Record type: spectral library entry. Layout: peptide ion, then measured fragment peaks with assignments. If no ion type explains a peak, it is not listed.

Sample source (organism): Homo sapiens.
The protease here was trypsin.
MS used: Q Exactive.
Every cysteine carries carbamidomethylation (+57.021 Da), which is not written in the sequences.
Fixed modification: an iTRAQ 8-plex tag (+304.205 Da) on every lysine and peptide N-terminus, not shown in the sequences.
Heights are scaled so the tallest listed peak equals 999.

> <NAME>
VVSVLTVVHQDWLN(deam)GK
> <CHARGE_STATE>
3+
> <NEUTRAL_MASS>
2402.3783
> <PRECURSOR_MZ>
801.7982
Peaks
• 110.072[999] Imm-H
• 159.092[284] Imm-W
• 376.285[72] a1
• 404.278[480] b1
• 451.315[527] y1
• 503.345[133] b2
• 508.338[222] y2
• 572.365[59] b3-H2O
• 623.365[107] y3
• 671.434[67] b4-H2O
• 689.451[150] b4
• 736.440[68] y4
• 885.570[201] b6-H2O
• 903.583[88] b6
• 922.528[96] y5
• 984.645[94] b7-H2O
• 1002.636[48] b7
• 1037.561[77] y6
• 1101.725[82] b8
END
Assignment confidence: 99%